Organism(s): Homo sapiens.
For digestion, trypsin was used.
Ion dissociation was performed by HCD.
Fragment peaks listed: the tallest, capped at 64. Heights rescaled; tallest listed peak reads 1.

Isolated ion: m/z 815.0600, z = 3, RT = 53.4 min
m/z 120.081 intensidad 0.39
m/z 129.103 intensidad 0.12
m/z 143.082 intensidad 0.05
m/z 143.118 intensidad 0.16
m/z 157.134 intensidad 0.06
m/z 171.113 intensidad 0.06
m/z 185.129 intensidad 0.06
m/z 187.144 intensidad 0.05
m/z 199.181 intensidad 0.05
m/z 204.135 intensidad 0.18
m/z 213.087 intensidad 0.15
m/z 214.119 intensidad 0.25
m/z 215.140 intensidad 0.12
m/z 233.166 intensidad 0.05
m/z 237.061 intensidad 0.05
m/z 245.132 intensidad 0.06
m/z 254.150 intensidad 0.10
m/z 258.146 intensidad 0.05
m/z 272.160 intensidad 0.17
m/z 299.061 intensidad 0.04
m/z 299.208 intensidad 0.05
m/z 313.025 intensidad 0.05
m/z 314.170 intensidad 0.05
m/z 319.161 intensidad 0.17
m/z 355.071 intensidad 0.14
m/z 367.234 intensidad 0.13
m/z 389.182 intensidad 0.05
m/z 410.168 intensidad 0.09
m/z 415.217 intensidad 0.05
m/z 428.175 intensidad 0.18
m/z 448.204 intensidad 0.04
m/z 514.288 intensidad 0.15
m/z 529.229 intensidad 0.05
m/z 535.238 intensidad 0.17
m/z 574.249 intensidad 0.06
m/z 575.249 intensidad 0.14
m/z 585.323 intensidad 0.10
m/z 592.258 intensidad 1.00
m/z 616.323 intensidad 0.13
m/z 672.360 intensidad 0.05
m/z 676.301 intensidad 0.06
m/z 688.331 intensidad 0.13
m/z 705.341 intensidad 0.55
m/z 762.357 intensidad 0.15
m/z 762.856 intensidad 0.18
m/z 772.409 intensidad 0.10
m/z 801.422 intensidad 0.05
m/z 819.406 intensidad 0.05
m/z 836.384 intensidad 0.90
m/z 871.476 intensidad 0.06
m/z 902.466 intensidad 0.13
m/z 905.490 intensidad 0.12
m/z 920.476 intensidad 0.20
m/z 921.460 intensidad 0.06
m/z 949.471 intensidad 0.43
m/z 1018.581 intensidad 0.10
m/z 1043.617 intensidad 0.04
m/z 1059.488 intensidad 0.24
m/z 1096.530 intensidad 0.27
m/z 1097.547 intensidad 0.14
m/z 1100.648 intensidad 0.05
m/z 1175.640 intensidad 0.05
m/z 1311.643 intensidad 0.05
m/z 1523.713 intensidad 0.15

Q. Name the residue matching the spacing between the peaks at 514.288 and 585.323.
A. gap=71.035; residue=alanine (A); residue mass=71.037

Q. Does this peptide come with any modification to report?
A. No modification to report.

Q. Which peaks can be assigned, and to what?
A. 120.081 = imm(F), 129.103 = y1-H2O+, 143.118 = a2+, 171.113 = b2+, 187.144 = internal TL-CO, 204.135 = y2+, 213.087 = internal PD, 215.140 = internal TL, 245.132 = internal IM, 254.150 = b3-H2O+, 258.146 = internal IGS, 272.160 = b3+, 314.170 = internal LEA, 319.161 = y3+, 367.234 = b4-H2O+, 415.217 = internal TLEA, 428.175 = internal PDSQ, 448.204 = y4+, 514.288 = b5+, 535.238 = y5+, 574.249 = y6-H2O+, 575.249 = internal PDSQF, 585.323 = b6+, 592.258 = y6+, 672.360 = b7+, 688.331 = internal PDSQFI, 705.341 = y7+, 762.357 = y14++, 762.856 = y14++ isotope, 801.422 = b8-H2O+, 836.384 = y8+, 902.466 = b9-H2O+, 920.476 = b9+, 949.471 = y9+, 1096.530 = y10+, 1311.643 = y12+, 1523.713 = y14+

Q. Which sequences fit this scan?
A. {"AVTLEASFTPDSQFIMIGSEDGK": "almost certain, 99%"}